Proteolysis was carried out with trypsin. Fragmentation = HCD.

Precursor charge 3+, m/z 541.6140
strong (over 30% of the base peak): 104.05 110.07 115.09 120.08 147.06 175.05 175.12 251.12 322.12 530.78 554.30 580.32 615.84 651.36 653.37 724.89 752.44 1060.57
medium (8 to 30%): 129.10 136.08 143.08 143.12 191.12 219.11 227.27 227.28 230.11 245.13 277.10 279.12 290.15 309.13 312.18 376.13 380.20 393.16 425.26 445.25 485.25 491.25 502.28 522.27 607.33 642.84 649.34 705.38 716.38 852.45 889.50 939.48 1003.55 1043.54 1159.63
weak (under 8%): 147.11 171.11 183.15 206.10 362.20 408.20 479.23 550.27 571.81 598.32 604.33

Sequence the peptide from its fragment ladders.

The neutral mass of the precursor (m/z 541.6140, 3+) is 1621.820 Da.

y series, C-terminal end first, starting from the mass of water plus a proton (19.018):
y1 175.12: +156.10 = R
y2 312.18: +137.06 = H
y3 425.26: +113.08 = L/I
y4 554.30: +129.04 = E
y5 653.37: +99.07 = V
y6 752.44: +99.07 = V
y7 889.50: +137.06 = H
y8 1003.55: +114.05 = N
y9 1060.57: +57.02 = G
y10 1159.63: +99.06 = V
How far from the last y ion to MH+? 463.20 = an unresolved gap

b series read N-terminus first; origin at a proton (1.007):
b 175.05: +174.04 = a gap that may be A + C (this step gives no order)
b 322.12: +147.07 = F
b 393.16: +71.04 = A

Across the two ladders, b 393.16 to the complement of y 1159.63: 71.04 = A

Result: <gap 174.04>FAAVGNHVVELHR, incomplete where a mass is shown. L = Leu or Ile.

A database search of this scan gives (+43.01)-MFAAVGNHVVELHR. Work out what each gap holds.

174.04: (+43.01)-M, 174.046 by calculation
Whole peptide: calculated 1621.815 Da, measured 1621.820.

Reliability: good, 90%
Fragment annotation: Imm-M = 104.05, Imm-F = 120.08, b1 = 175.05, y5 = 653.37, y6 = 752.44, y11++ = 615.84, a1 = 147.06, y10++ = 580.32, y12++ = 651.36, y1 = 175.12, Imm-H = 110.07, internal AA-CO = 115.09, y13++ = 724.89, y9++ = 530.78, y9 = 1060.57, b2 = 322.12, y4 = 554.30, y7++ = 445.25, y7 = 889.50, internal AA = 143.08, internal FA = 219.11, internal FAA = 290.15, y3 = 425.26, b3 = 393.16, y12-NH3++ = 642.84, y2 = 312.18, y11-NH3++ = 607.33, internal FA-CO = 191.12, internal GNH = 309.13, y8++ = 502.28, y9-NH3++ = 522.27, y8 = 1003.55, y9-NH3 = 1043.54, y10 = 1159.63, y13-NH3++ = 716.38, internal AV-CO = 143.12, internal AV = 171.11, y10-NH3++ = 571.81, internal VGNH = 408.20